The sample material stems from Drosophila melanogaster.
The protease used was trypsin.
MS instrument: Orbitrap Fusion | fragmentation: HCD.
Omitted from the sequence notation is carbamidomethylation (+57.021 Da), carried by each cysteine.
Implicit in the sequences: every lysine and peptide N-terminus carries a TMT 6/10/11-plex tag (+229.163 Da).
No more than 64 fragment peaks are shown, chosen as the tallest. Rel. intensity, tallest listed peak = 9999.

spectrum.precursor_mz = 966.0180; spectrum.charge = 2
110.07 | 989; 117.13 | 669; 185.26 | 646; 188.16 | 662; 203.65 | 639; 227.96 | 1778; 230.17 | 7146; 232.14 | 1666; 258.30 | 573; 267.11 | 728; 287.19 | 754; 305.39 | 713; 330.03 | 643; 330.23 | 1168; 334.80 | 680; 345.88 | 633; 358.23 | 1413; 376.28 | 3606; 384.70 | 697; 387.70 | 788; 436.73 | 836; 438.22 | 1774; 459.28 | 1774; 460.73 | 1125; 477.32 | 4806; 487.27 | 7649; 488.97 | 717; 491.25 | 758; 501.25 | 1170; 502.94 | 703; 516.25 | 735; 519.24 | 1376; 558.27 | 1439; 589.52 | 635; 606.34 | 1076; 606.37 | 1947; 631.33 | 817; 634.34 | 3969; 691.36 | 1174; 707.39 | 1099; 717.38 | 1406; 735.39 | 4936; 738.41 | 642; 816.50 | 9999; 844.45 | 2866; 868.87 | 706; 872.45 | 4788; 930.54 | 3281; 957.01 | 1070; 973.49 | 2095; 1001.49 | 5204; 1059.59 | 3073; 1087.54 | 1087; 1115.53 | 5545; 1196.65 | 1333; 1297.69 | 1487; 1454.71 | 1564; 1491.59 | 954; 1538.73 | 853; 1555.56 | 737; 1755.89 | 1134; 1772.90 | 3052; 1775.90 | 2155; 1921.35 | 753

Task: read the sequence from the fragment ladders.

Neutral mass 1930.021 Da (precursor m/z 966.0180, 2+).

The y-ion series, read from the C-terminus, with a start of 19.018 (water plus a proton):
y1 376.28: +357.26 = K(+229.16)
y2 477.32: +101.04 = T
y3 606.37: +129.05 = E
y5 816.50: +210.13 = a gap that may be L/I + P (this step gives no order)
y6 930.54: +114.04 = N
y7 1059.59: +129.05 = E
y8 1196.65: +137.06 = H
y9 1297.69: +101.04 = T
From the final y ion to the full peptide (MH+): 633.34 = a stretch that the mass alone does not identify

b ladder as read from the N-terminus, with a proton (1.007) as the base:
b1 287.19: +286.18 = G with the terminal +229.16
b2 358.23: +71.04 = A
b3 487.27: +129.04 = E
b4 634.34: +147.07 = F
b5 735.39: +101.05 = T
b6 872.45: +137.06 = H
b7 1001.49: +129.04 = E
b8 1115.53: +114.04 = N
b(n) 1454.71: +339.18 = a stretch that the mass alone does not identify
End of the b ladder to MH+ - H2O: 458.31 = a gap that may be K(+229.16) + T (this step gives no order)

Result: GAEFTHEN[210.13 Da]ETK, incomplete where a mass is shown.

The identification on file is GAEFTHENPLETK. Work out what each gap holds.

210.13: PL, 210.137 by calculation
Peptide mass: 1930.020 Da (calculated).

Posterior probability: 99%
Ions assigned: 110.07 -> imm(H), 230.17 -> intact tag, 267.11 -> int. HE, 287.19 -> b1, 330.23 -> a2, 358.23 -> b2, 376.28 -> y1, 436.73 -> b6++, 459.28 -> a3, 477.32 -> y2, 487.27 -> b3, 501.25 -> b7++, 558.27 -> b8++, 606.37 -> y3, 634.34 -> b4, 707.39 -> a5, 717.38 -> b5-H2O, 735.39 -> b5, 816.50 -> y5, 844.45 -> a6, 872.45 -> b6, 930.54 -> y6, 957.01 -> p-H2O++, 973.49 -> a7, 1001.49 -> b7, 1059.59 -> y7, 1087.54 -> a8, 1115.53 -> b8, 1196.65 -> y8, 1297.69 -> y9, 1454.71 -> b11, 1538.73 -> b12-NH3